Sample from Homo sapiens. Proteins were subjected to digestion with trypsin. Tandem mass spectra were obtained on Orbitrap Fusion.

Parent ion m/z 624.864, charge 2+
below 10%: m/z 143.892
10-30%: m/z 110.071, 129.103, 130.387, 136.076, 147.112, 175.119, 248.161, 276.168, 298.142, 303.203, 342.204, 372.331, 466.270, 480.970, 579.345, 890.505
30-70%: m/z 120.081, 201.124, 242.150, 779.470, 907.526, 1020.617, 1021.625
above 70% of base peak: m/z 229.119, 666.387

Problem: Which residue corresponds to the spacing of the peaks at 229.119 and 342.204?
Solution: Delta = 113.085; match: leucine or isoleucine (L/I) (residue mass 113.084).

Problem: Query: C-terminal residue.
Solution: Lysine, symbol K.

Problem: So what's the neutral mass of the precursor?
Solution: (m/z − 1.00728) × 2 = 1247.713 Da.

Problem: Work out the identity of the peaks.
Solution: [(147.112, "y1+ +K"), (303.203, "y3+ +GV"), (466.270, "y4+ +Y"), (579.345, "y5+ +I"), (666.387, "y6+ +S"), (779.470, "y7+ +I"), (907.526, "y8+ +Q"), (1020.617, "y9+ +L"), (229.119, "b2+ +VE"), (342.204, "b3+ +L"), (129.103, "y1-H2O+"), (890.505, "y8-NH3+"), (201.124, "a2+"), (242.150, "LQ internal"), (136.076, "immonium Y"), (1021.625, "y9+ iso1")]

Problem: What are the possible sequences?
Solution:
1) VELQISIYGVK, probability 99%

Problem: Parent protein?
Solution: PTB domain-containing engulfment adapter protein 1 (GULP1, Q9UBP9), residues 70 to 80.

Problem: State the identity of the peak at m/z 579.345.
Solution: m/z 579.345 is labelled y5+, which refers to the last 5 residues (IYGVK), charge 1+.